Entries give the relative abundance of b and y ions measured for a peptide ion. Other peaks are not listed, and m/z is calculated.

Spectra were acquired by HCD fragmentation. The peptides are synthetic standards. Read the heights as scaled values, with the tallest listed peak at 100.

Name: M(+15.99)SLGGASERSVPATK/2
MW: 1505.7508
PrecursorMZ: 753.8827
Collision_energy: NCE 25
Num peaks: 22
147.113 14 y1
235.075 12 b2
248.160 19 y2
348.159 16 b3
416.250 100 y4
462.202 3 b5
515.319 4 y5
630.306 7 b13(2+)
636.849 11 y13(2+)
680.365 6 y14(2+)
680.830 9 b14(2+)
758.452 8 y7
974.527 8 y9
992.447 4 b10
1045.564 5 y10
1091.515 79 b11
1102.585 9 y11
1159.607 33 y12
1259.605 16 b13
1272.691 7 y13
1359.723 4 y14
1360.653 16 b14

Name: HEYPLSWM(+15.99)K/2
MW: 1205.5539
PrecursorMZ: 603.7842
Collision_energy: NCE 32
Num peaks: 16
147.113 23 y1
267.109 100 b2
294.148 27 y2
389.202 2 y6(2+)
430.172 32 b3
457.214 2 b7(2+)
480.228 12 y3
567.260 13 y4
640.309 10 b5
680.344 3 y5
727.341 16 b6
777.396 33 y6
913.420 13 b7
940.460 32 y7
1060.456 4 b8
1069.502 14 y8

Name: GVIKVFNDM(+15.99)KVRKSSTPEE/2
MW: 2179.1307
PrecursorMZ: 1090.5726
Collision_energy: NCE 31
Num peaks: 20
157.097 7 b2
270.181 31 b3
374.156 77 y3
398.276 22 b4
497.345 100 b5
644.413 24 b6
777.362 17 y7
873.483 48 b8
891.938 15 y15(2+)
903.998 59 b16(2+)
933.464 22 y8
955.986 47 y16(2+)
1012.528 31 y17(2+)
1017.046 43 b18(2+)
1032.532 19 y9
1160.627 16 y10
1307.662 29 y11
1422.689 17 y12
1536.732 19 y13
1683.801 37 y14

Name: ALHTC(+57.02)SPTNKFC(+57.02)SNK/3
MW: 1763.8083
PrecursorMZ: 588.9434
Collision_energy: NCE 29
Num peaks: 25
147.113 23 y1
185.128 10 b2
261.156 16 y2
322.187 36 b3
335.652 3 b6(2+)
348.188 10 y3
392.195 6 y6(2+)
423.235 4 b4
508.218 19 y4
548.266 20 y9(2+)
583.266 94 b5
591.782 5 y10(2+)
655.287 53 y5
670.298 26 b6
671.798 21 y11(2+)
709.321 4 b12(2+)
722.321 100 y12(2+)
783.382 19 y6
790.851 63 y13(2+)
847.393 4 y14(2+)
868.398 5 b8
897.425 16 y7
982.441 6 b9
1095.525 12 y9
1182.557 4 y10

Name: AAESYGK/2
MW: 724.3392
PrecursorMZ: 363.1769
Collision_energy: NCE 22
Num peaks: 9
143.081 46 b2
147.113 30 y1
204.134 14 y2
272.124 3 b3
327.658 4 y6(2+)
367.198 11 y3
454.230 38 y4
583.272 100 y5
654.309 42 y6

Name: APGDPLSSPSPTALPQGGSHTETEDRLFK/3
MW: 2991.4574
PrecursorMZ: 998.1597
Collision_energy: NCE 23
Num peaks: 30
169.097 6 b2
226.119 5 b3
341.146 95 b4
551.282 25 b6
563.366 16 y4
638.314 25 b7
638.320 25 y10(2+)
678.393 6 y5
710.347 5 y12(2+)
725.346 39 b8
738.857 8 y13(2+)
851.413 86 y15(2+)
907.955 14 y16(2+)
909.431 11 b10
927.953 6 b20(2+)
943.474 4 y17(2+)
978.477 15 b21(2+)
1042.524 18 y19(2+)
1086.040 6 y20(2+)
1134.566 100 y21(2+)
1138.574 9 y9
1178.082 31 y22(2+)
1178.569 58 b13
1215.556 7 b25(2+)
1221.598 42 y23(2+)
1278.141 7 y24(2+)
1291.653 25 b14
1326.667 82 y25(2+)
1412.691 7 y27(2+)
1701.819 13 y15

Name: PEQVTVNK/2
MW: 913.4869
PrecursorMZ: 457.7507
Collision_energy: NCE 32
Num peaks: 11
147.113 57 y1
227.103 98 b2
261.156 80 y2
355.161 99 b3
360.224 37 y3
454.230 31 b4
461.272 66 y4
555.277 15 b5
560.340 51 y5
688.399 79 y6
817.441 100 y7

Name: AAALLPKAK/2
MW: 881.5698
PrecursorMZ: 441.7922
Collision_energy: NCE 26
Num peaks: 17
143.081 42 b2
147.113 4 y1
214.119 42 b3
218.150 5 y2
278.694 4 y5(2+)
327.203 26 b4
335.237 4 y6(2+)
346.245 3 y3
370.755 36 y7(2+)
406.274 22 y8(2+)
440.287 8 b5
443.298 100 y4
556.382 65 y5
669.466 45 y6
736.472 3 b8
740.503 65 y7
811.540 6 y8

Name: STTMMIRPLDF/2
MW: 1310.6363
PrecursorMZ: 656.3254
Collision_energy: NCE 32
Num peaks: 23
166.086 23 y1
189.087 26 b2
281.113 19 y2
290.135 22 b3
394.197 2 y3
411.204 1 b7(2+)
421.175 11 b4
446.241 1 y7(2+)
459.730 1 b8(2+)
491.250 29 y4
511.762 1 y8(2+)
552.216 5 b5
647.351 60 y5
665.300 1 b6
760.435 77 y6
821.401 22 b7
891.476 100 y7
918.454 1 b8
1022.516 51 y8
1031.538 6 b9
1123.564 40 y9
1146.565 7 b10
1224.612 1 y10

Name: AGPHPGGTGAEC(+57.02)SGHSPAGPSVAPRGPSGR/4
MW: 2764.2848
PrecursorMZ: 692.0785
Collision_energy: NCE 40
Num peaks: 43
129.066 3 b2
175.119 8 y1
226.119 11 b3
232.140 2 y2
363.178 26 b4
363.704 3 y7(2+)
399.222 3 y8(2+)
416.225 2 y4
435.906 2 y14(3+)
466.715 2 b11(2+)
473.247 8 y5
517.252 1 b6
540.799 7 y11(2+)
569.310 12 y12(2+)
604.828 9 y13(2+)
611.964 3 y19(3+)
653.355 100 y14(2+)
654.978 1 y20(3+)
675.321 3 b8
678.657 2 y21(3+)
687.286 4 b15(2+)
696.871 56 y15(2+)
697.664 2 y22(3+)
726.401 2 y7
730.802 2 b16(2+)
732.342 4 b9
750.354 3 y24(3+)
765.400 9 y16(2+)
769.361 3 y25(3+)
779.329 1 b17(2+)
793.911 13 y17(2+)
797.438 2 y8
801.712 21 y26(3+)
803.379 7 b10
837.427 10 y18(2+)
843.358 1 b19(2+)
917.442 9 y19(2+)
932.422 7 b11
981.964 5 y20(2+)
1017.482 2 y21(2+)
1045.993 5 y22(2+)
1153.538 6 y25(2+)
1236.506 9 b14

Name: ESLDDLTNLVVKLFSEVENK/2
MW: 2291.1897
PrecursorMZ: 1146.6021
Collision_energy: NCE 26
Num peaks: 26
147.113 17 y1
217.082 9 b2
261.156 100 y2
330.166 5 b3
390.198 64 y3
445.193 19 b4
489.267 63 y4
560.220 27 b5
618.309 20 y5
673.304 21 b6
705.341 82 y6
774.352 17 b7
852.410 75 y7
866.996 17 y15(2+)
888.395 7 b8
924.509 15 y16(2+)
965.494 65 y8
1001.479 38 b9
1093.589 75 y9
1100.547 22 b10
1192.657 65 y10
1199.615 20 b11
1291.726 38 y11
1404.810 6 y12
1440.794 8 b13
1518.853 8 y13

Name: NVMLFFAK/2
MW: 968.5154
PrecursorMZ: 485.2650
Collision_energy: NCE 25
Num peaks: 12
147.113 2 y1
214.119 28 b2
218.150 3 y2
345.159 6 b3
365.218 5 y3
378.709 2 y6(2+)
428.243 2 y7(2+)
458.243 1 b4
512.287 11 y4
625.371 21 y5
756.411 100 y6
855.480 4 y7

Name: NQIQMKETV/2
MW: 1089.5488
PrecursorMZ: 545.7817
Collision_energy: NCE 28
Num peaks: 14
118.086 16 y1
219.134 31 y2
243.109 100 b2
356.193 36 b3
436.718 5 b7(2+)
476.271 22 y4
484.251 10 b4
487.242 6 b8(2+)
607.312 33 y5
615.292 7 b5
735.371 49 y6
848.455 69 y7
872.429 19 b7
973.477 7 b8

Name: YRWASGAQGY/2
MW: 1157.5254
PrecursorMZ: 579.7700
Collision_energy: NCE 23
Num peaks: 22
182.081 48 y1
239.103 100 y2
320.172 11 b2
361.174 1 b6(2+)
367.161 21 y3
396.693 14 b7(2+)
438.198 3 y4
460.722 25 b8(2+)
489.233 36 b9(2+)
495.220 4 y5
498.238 1 y9(2+)
506.251 3 b3
577.288 20 b4
582.252 8 y6
653.289 1 y7
664.320 12 b5
721.342 8 b6
792.379 38 b7
839.368 3 y8
920.437 58 b8
977.459 18 b9
995.469 2 y9